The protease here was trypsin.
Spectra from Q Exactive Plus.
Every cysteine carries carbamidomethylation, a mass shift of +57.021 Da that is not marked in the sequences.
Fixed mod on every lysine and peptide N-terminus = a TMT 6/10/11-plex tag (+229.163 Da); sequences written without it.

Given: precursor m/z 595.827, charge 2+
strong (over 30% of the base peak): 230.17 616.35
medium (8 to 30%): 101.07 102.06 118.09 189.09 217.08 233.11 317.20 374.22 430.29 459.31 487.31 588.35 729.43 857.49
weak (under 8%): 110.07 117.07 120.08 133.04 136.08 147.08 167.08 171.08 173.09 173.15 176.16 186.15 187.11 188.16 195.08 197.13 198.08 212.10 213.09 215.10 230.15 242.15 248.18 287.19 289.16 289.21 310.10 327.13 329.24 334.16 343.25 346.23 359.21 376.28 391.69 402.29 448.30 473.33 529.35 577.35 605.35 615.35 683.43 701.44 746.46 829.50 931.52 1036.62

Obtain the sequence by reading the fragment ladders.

The precursor at m/z 595.827, charge 2+, has a neutral mass of 1189.639 Da.

Starting from water plus a proton (19.018), the y series reads from the C-terminus:
y1 118.09: +99.07 = V
y2 233.11: +115.02 = D
y3 334.16: +101.05 = T
Last y ion to MH+: 856.49 = an unresolved gap

We read the b series from the N-terminus, starting from a proton (1.007):
b1 287.19: +286.18 = G with the terminal +229.16
b2 374.22: +87.03 = S
b3 487.31: +113.09 = L/I
b4 616.35: +129.04 = E
b5 729.43: +113.08 = L/I
b6 857.49: +128.06 = Q
Between the last b ion and the whole peptide (MH+ - H2O): 315.15 = an unresolved gap

The spectrum matches GSLELQTDV, whose calculated mass is 1189.639 Da. The steps do not tell L from I, so the letters chosen there are not shown by the ladders.

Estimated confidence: 0.99
Marked peaks: 616.35 = b_4, 230.17 = whole tag, 729.43 = b_5, 487.31 = b_3, 217.08 = internal TD, 588.35 = a_4, 101.07 = immonium Q, 857.49 = b_6, 374.22 = b_2, 233.11 = y_2, 189.09 = internal TD-CO, 102.06 = immonium E, 459.31 = a_3, 118.09 = y_1, 701.44 = a_5, 242.15 = internal LQ, 287.19 = b_1, 829.50 = a_6, 346.23 = a_2, 334.16 = y_3, 215.10 = y_2-H2O